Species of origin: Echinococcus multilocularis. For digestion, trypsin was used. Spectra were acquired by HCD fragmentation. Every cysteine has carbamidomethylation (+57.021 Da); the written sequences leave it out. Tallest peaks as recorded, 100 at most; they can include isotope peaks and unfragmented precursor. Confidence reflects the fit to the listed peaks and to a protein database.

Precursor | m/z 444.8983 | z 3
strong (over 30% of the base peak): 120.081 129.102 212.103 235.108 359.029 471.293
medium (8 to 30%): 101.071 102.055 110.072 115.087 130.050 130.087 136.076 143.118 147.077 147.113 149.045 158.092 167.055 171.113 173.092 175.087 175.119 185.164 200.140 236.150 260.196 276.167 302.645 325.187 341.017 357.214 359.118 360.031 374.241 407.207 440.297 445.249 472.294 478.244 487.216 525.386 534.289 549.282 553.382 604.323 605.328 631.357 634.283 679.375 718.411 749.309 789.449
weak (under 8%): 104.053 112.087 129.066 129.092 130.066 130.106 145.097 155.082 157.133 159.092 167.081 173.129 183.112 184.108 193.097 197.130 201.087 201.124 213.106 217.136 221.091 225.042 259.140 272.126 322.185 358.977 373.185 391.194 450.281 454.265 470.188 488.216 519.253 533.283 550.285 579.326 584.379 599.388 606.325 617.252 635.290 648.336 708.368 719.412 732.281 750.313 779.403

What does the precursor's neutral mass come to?
Applying (m/z − 1.00728) × 3 yields 1331.673 Da.

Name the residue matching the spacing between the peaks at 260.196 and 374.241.
They sit 114.045 apart, and that matches asparagine (N) (residue mass 114.043).

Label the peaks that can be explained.
mz,ion
147.11,y1 +K
260.20,y2 +L
374.24,y3 +N
471.29,y4 +P
236.15,y4^2+
584.38,y5 +L
391.19,b3 +DFK
519.25,b4 +Q
634.28,b5 +D
749.31,b6 +D
129.10,y1-H2O
130.09,y1-NH3
357.21,y3-NH3
454.27,y4-NH3
373.19,b3-H2O
617.25,b5-NH3
732.28,b6-NH3
235.11,a2
325.19,internal-LPN
359.12,internal-QDD
487.22,internal-KQDD
101.07,imm Q
120.08,imm F
472.29,y4 isotope
488.22,internal-KQDD isotope
635.29,b5 isotope
750.31,b6 isotope

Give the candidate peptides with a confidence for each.
DFKQDDLPNLK (prob. 0.99)

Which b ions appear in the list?
b3, b4, b5 and b6.

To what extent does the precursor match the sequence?
The expected m/z is 444.8980, making the error +0.7 ppm.

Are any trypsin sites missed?
n = 1; after K3.

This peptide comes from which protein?
Cop9 signalosome complex subunit 7b (EmuJ_000240900, A0A087W225), residues 137 to 147.